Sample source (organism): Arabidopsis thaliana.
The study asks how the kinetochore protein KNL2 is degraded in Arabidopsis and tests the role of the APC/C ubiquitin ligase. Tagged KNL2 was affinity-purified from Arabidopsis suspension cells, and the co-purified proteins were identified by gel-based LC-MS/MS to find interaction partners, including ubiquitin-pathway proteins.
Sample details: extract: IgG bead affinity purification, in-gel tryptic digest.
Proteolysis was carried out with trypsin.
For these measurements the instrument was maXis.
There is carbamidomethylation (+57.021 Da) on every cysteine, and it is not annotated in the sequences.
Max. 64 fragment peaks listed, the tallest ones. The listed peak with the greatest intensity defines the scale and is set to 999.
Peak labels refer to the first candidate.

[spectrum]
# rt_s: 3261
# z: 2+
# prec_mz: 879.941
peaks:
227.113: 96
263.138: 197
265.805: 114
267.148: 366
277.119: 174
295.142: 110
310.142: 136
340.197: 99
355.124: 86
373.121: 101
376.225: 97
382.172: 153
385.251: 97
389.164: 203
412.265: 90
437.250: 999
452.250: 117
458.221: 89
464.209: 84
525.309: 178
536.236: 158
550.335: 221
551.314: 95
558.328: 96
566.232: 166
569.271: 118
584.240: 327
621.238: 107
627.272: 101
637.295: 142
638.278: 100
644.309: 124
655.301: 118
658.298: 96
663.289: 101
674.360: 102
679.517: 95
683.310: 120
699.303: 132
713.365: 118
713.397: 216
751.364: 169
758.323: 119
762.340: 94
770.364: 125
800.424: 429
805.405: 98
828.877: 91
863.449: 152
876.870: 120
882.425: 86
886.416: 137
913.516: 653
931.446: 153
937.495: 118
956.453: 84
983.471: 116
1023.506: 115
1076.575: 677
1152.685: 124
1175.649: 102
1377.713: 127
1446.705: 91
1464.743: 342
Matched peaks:
  227.113 y2
  263.138 int(VY)
  267.148 a2
  295.142 b2
  340.197 y3
  376.225 int(VYI)
  382.172 b3
  389.164 int(SSDV)
  437.250 y4
  550.335 y5
  566.232 b5-H2O
  584.240 b5
  683.310 b6
  713.397 y6
  800.424 y7
  913.516 y8
  1076.575 y9
  1175.649 y10
  1377.713 y12
  1446.705 y13-H2O
  1464.743 y13
Putative IDs:
* FFSSDVYISYLPLAH [confident]
Modified residues: none
Calculated monoisotopic mass: 1757.8665 Da
Matched intensity: 54%
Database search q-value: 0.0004
Measured neutral mass: 1757.867 Da
Peptide ends: one end was not made by the enzyme